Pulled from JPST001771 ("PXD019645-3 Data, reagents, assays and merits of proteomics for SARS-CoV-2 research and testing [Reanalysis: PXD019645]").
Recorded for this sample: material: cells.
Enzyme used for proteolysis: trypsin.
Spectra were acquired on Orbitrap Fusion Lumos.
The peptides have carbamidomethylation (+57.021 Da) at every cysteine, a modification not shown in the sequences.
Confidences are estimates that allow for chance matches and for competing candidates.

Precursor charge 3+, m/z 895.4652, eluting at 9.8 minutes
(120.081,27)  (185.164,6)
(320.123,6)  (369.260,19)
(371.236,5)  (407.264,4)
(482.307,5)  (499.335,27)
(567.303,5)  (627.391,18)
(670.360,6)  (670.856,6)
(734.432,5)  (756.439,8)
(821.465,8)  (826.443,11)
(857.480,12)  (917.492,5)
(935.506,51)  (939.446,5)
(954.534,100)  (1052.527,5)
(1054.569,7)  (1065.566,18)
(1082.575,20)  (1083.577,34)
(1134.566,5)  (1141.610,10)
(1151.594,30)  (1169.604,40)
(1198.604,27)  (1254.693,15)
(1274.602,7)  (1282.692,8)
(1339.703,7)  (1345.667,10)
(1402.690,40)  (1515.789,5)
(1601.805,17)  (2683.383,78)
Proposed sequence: VLRPPGGGSNFSLGFDEPTEQPVRK, 99%
Mods: none
Monoisotopic mass: 2683.3718 Da
Precursor mass error: +0.7 ppm
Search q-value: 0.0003
Measured neutral mass: 2683.374 Da
Fragment assignments: imm(F) 120.081, a_2 185.164, int(GFD) 320.123, b_3 369.260, y_4-NH3 482.307, y_4 499.335, y_5 627.391, b_14²⁺ 670.360, b_14²⁺ isotope 670.856, b_8 734.432, y_6 756.439, b_9 821.465, y_7 857.480, b_10-H2O 917.492, b_10 935.506, y_8 954.534, b_11 1082.575, y_9 1083.577, a_12 1141.610, b_12-H2O 1151.594, b_12 1169.604, y_10 1198.604, a_13 1254.693, b_13 1282.692, b_14 1339.703, y_11 1345.667, y_12 1402.690, y_13 1515.789, b_16 1601.805